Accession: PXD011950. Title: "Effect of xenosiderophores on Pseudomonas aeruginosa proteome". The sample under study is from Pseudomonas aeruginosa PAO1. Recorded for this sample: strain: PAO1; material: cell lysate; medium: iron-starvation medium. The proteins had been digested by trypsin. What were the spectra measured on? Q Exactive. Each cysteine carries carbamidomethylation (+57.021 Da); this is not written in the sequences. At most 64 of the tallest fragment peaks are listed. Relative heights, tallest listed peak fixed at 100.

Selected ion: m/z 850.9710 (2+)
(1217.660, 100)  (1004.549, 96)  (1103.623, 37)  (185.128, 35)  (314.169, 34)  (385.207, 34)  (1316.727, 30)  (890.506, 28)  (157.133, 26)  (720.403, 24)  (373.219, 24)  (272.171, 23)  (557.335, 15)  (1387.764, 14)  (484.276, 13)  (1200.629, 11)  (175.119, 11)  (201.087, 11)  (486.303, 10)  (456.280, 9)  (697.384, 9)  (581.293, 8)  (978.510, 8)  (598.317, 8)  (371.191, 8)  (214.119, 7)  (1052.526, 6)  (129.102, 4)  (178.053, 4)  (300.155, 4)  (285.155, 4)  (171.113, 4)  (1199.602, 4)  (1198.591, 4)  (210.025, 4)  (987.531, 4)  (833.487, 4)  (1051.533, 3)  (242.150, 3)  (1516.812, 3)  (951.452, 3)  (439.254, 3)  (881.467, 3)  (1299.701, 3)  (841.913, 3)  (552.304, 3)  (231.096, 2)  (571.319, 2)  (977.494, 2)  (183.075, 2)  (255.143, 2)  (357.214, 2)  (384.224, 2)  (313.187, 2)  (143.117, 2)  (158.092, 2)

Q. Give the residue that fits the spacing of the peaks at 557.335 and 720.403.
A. Measured gap 163.068 versus residue mass 163.063: a match to tyrosine (Y).

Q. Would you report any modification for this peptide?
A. None.

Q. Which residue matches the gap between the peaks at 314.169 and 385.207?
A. They sit 71.038 apart, and that matches alanine (A) (residue mass 71.037).

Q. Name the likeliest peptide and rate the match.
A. ALEAVNVNGLYALTPR - 0.99

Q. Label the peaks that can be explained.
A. 175.119 [y1], 272.171 [y2], 373.219 [y3], 486.303 [y4], 557.335 [y5], 720.403 [y6], 833.487 [y7], 890.506 [y8], 1004.549 [y9], 1103.623 [y10], 1217.660 [y11], 1316.727 [y12], 1387.764 [y13], 1516.812 [y14], 185.128 [b2], 314.169 [b3], 385.207 [b4], 484.276 [b5], 598.317 [b6], 697.384 [b7], 158.092 [y1-NH3], 255.143 [y2-NH3], 987.531 [y9-NH3], 1200.629 [y11-NH3], 1299.701 [y12-NH3], 581.293 [b6-NH3], 157.133 [a2], 357.214 [a4], 456.280 [a5], 143.117 [AV-CO internal], 171.113 [AV internal], 183.075 [EA-H2O internal], 201.087 [EA internal], 214.119 [VN internal], 285.155 [AVN internal], 300.155 [EAV internal], 313.187 [VNV internal], 384.224 [AVNV internal]

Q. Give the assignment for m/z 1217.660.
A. The ion y11 gives the peak at m/z 1217.660; it corresponds to the last 11 residues (NVNGLYALTPR), charge 1+.

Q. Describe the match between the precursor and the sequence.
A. Calc. m/z 850.9701, error +1.0 ppm.

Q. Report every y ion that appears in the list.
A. y1, y2, y3, y4, y5, y6, y7, y8, y9, y10, y11, y12, y13 and y14.

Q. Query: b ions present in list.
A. b2, b3, b4, b5, b6 and b7.